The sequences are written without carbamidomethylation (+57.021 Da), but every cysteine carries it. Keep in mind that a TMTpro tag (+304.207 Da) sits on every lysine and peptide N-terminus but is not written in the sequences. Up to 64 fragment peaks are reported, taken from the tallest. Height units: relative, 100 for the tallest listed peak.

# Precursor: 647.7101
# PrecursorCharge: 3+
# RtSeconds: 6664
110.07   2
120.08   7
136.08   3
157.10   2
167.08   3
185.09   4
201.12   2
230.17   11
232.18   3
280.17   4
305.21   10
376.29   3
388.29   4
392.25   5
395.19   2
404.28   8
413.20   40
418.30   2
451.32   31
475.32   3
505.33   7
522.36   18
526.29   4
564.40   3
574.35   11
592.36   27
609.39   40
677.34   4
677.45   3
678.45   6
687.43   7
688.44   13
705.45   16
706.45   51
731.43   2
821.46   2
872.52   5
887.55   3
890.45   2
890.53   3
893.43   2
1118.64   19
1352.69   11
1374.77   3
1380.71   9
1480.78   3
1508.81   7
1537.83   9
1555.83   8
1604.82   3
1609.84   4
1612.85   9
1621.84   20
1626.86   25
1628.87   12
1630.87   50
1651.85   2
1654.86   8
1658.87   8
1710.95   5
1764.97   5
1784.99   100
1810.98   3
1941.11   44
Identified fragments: no assignments
Proposed peptides: unknown

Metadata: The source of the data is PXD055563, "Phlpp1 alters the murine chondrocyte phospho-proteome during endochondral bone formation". The sample was taken from Mus musculus. Sample conditions: material: chondrocytes; extract: total protein (unenriched); fraction: 05. Proteins were cut into peptides with trypsin. The mass spectrometer used for acquisition was Orbitrap Fusion Lumos.